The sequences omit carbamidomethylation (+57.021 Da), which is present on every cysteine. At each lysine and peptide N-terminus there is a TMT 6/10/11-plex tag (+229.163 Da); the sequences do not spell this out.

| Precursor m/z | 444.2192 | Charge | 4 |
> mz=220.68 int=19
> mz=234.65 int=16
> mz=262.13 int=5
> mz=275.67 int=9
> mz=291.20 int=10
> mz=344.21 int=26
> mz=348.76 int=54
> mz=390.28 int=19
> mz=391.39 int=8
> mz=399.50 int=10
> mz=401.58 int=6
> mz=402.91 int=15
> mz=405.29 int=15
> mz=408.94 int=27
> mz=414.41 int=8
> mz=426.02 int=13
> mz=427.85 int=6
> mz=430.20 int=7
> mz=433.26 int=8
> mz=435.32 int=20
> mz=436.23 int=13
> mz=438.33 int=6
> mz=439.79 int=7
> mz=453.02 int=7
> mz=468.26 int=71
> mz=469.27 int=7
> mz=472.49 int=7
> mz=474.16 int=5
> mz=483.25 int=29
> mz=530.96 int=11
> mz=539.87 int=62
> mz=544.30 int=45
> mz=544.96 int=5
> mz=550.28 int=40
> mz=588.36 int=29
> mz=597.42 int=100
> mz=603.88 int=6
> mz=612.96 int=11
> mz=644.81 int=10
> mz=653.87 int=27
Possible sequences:
  THLDIYDHCQSR	high
Modified residues: only the fixed ones | Molecular formula: C72[13C]4H117N22[15N]O24S | Calculated mass: 1772.8467 Da | Precursor mass error: +0.6 ppm | Observed mass: 1772.848 Da | Order not shown by the fragments: T1-H2, S11-R12
What each peak is:
> mz=220.68 int=19 [unknown]
> mz=234.65 int=16 [b2 2+]
> mz=262.13 int=5 [y2]
> mz=275.67 int=9 [y4 2+]
> mz=291.20 int=10 [b3 2+]
> mz=344.21 int=26 [y5 2+]
> mz=348.76 int=54 [b4 2+]
> mz=390.28 int=19 [y3]
> mz=391.39 int=8 [unknown]
> mz=399.50 int=10 [unknown]
> mz=401.58 int=6 [y6 2+]
> mz=402.91 int=15 [unknown]
> mz=405.29 int=15 [b5 2+]
> mz=408.94 int=27 [unknown]
> mz=414.41 int=8 [unknown]
> mz=426.02 int=13 [unknown]
> mz=427.85 int=6 [unknown]
> mz=430.20 int=7 [unknown]
> mz=433.26 int=8 [unknown]
> mz=435.32 int=20 [unknown]
> mz=436.23 int=13 [unknown]
> mz=438.33 int=6 [unknown]
> mz=439.79 int=7 [unknown]
> mz=453.02 int=7 [unknown]
> mz=468.26 int=71 [b2]
> mz=469.27 int=7 [b2 13C]
> mz=472.49 int=7 [unknown]
> mz=474.16 int=5 [unknown]
> mz=483.25 int=29 [y7 2+]
> mz=530.96 int=11 [unknown]
> mz=539.87 int=62 [y8 2+]
> mz=544.30 int=45 [b7 2+]
> mz=544.96 int=5 [unknown]
> mz=550.28 int=40 [y4]
> mz=588.36 int=29 [unknown]
> mz=597.42 int=100 [y9 2+]
> mz=603.88 int=6 [b8-H2O 2+]
> mz=612.96 int=11 [b8 2+]
> mz=644.81 int=10 [unknown]
> mz=653.87 int=27 [y10 2+]

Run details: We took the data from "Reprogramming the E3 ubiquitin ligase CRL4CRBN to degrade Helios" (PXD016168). In terms of species, the sample is from Homo sapiens. Sample conditions: run type: fraction series; strain: Jurkat; material: cells; health: T-cell acute lymphoblastic leukemia cell line; time: 4 hours; tmt channels: vehicle (DMSO) x3, ALV1 1 µM, ALV2 1 µM; fraction: 9. The digestion used trypsin. The spectra come from Orbitrap Fusion Lumos, and fragmentation was by CID. Fragment tolerance: 0.5 m/z.